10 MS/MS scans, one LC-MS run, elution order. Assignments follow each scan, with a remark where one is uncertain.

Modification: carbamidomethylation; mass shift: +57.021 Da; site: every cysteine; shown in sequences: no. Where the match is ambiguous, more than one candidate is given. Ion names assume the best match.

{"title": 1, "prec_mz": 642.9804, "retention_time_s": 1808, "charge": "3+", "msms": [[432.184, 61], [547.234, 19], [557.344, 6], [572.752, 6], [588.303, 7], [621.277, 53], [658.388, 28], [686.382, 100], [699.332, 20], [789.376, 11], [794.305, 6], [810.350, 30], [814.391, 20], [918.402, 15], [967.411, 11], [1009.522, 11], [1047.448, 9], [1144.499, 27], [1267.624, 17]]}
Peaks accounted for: 547.234 [y4] | 557.344 [b5] | 572.752 [y9++] | 621.277 [y10++] | 658.388 [a6] | 686.382 [b6] | 918.402 [y7] | 1009.522 [b9] | 1047.448 [y8] | 1144.499 [y9] | 1267.624 [b11]
Candidate: RVSLTEPPEEEIDPCR (prob. 0.90)
Order not shown by the fragments: R1-T5, D13-R16

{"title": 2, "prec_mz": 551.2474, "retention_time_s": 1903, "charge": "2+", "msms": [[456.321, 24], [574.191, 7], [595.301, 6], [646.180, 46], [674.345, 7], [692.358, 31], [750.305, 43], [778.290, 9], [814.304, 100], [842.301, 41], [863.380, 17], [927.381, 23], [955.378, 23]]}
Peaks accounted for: 456.321 [y4] | 595.301 [y5] | 646.180 [b5] | 674.345 [y6-H2O] | 692.358 [y6] | 814.304 [a7] | 842.301 [b7] | 955.378 [b8]
Candidate: M(+15.99)DFPDPVIK, carrying an aluminium ion in place of three protons (+23.958 Da) at an undetermined site (prob. 0.90)

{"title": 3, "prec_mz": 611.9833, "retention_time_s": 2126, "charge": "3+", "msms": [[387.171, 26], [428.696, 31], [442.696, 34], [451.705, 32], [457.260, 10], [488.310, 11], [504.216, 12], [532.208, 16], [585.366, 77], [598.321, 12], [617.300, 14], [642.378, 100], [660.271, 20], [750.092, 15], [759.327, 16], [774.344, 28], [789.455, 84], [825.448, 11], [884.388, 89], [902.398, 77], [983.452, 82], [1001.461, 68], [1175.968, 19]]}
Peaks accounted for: 442.696 [b7-H2O++] | 451.705 [b7++] | 488.310 [y4] | 504.216 [a4] | 532.208 [b4] | 585.366 [y5] | 774.344 [b6] | 884.388 [b7-H2O] | 902.398 [b7] | 983.452 [b8-H2O] | 1001.461 [b8]
Candidate: ELQHIEQVFTPLVEK + an aluminium ion in place of three protons (+23.958 Da) (site open) (prob. 0.40); else something unlisted (prob. 0.60)

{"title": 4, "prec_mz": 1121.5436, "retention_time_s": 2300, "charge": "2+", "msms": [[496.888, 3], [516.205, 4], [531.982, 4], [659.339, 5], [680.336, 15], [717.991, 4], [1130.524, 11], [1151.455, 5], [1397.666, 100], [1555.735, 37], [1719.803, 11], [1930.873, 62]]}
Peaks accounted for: 680.336 [y6] | 1130.524 [y10] | 1397.666 [y13] | 1555.735 [y15] | 1930.873 [y18]
Candidate: PITPDYGTPAVTYADGVFDSR (prob. 0.90)
Order not shown by the fragments: P1-T3, P4-Y6, G7-T8, P9-V11, T12-D15, G16-R21

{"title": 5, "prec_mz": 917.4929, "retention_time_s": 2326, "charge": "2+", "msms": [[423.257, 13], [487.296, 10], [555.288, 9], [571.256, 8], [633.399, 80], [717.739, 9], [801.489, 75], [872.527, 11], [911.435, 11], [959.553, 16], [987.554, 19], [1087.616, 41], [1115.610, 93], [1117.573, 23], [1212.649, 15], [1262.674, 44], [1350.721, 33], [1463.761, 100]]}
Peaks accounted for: 423.257 [y3] | 487.296 [int PLLY] | 633.399 [y5] | 801.489 [y7] | 872.527 [y8] | 987.554 [y9] | 1115.610 [y11] | 1262.674 [y12] | 1463.761 [y14]
Candidate: SIGINSFGAS(+27.99)APAPLLYK (prob. 0.40); else something unlisted (prob. 0.60)

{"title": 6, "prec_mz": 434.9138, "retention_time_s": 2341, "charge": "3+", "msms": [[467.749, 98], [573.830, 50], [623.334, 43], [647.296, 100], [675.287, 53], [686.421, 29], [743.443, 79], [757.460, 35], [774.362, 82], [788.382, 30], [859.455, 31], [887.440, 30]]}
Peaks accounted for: 467.749 [y8++] | 573.830 [y10++] | 623.334 [y5]
Candidate: GVVLPDVPEILK + an aluminium ion in place of three protons (+23.958 Da) (site open) (prob. 0.40); else something unlisted (prob. 0.60)

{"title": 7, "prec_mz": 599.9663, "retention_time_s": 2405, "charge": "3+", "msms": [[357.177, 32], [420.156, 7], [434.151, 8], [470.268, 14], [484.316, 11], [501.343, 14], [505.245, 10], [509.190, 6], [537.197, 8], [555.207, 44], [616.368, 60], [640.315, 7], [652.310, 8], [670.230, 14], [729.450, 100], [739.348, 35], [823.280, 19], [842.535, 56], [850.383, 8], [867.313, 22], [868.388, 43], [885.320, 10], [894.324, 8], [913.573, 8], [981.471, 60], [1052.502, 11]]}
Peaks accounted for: 357.177 [int IDQ] | 484.316 [y4-NH3] | 501.343 [y4] | 537.197 [b6-H2O] | 555.207 [b6] | 616.368 [y5] | 670.230 [b7] | 729.450 [y6] | 842.535 [y7] | 867.313 [b9-H2O] | 885.320 [b9] | 913.573 [y8]
Candidate: ASSGDLDNTAIIDQILK + an aluminium ion in place of three protons (+23.958 Da) (site open) (prob. 0.40); else something unlisted (prob. 0.60)

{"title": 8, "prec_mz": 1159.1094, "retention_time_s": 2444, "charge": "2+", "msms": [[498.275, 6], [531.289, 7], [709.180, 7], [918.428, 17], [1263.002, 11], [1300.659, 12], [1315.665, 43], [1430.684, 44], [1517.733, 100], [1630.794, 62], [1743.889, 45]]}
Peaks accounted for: 531.289 [y5] | 918.428 [y9] | 1315.665 [y13] | 1430.684 [y14] | 1517.733 [y15] | 1630.794 [y16] | 1743.889 [y17]
Candidate: TLYPVLLSN(+0.98)GNLISQGDIEGGR (prob. 0.90)
Order not shown by the fragments: T1-V5, G10-I13, S14-D17, I18-R22

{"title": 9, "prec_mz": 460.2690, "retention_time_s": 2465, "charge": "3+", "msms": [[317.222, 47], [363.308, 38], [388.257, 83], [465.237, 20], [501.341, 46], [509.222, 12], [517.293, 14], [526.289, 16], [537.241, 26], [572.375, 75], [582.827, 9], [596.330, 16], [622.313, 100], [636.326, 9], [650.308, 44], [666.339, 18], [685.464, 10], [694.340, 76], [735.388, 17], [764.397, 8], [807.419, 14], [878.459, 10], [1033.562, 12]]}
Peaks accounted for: 317.222 [y3] | 388.257 [y4] | 501.341 [y5] | 572.375 [y6] | 596.330 [y12-NH3++] | 666.339 [a7] | 685.464 [y7] | 694.340 [b7] | 807.419 [b8] | 878.459 [b9]
Candidate: VALTGDIIALAGLK plus an aluminium ion in place of three protons (+23.958 Da), site not determined (prob. 0.40); else something unlisted (prob. 0.60)

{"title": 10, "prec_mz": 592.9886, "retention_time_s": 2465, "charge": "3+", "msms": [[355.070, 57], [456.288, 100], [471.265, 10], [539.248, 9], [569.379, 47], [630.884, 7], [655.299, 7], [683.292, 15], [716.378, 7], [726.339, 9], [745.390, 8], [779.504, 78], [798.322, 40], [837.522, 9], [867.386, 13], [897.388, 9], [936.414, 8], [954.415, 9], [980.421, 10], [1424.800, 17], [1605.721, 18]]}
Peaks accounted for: 456.288 [y4] | 569.379 [y5] | 655.299 [a6] | 683.292 [b6] | 779.504 [y7] | 798.322 [b7] | 897.388 [b8] | 980.421 [b9-H2O]
Candidate: FLSPDVDVTPIIPALR and an aluminium ion in place of three protons (+23.958 Da), position not fixed by the fragments (prob. 0.40); else something unlisted (prob. 0.60)

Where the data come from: Taxon: Arabidopsis thaliana. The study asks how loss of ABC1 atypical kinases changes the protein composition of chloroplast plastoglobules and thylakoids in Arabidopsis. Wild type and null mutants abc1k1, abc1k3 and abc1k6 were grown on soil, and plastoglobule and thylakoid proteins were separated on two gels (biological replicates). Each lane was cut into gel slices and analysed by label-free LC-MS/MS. Sample details: strain: Col-0; time: 2.5 weeks growth; medium: soil, 16 hour photoperiod. Peptides were generated by digestion with trypsin. Instrument of acquisition: Q Exactive.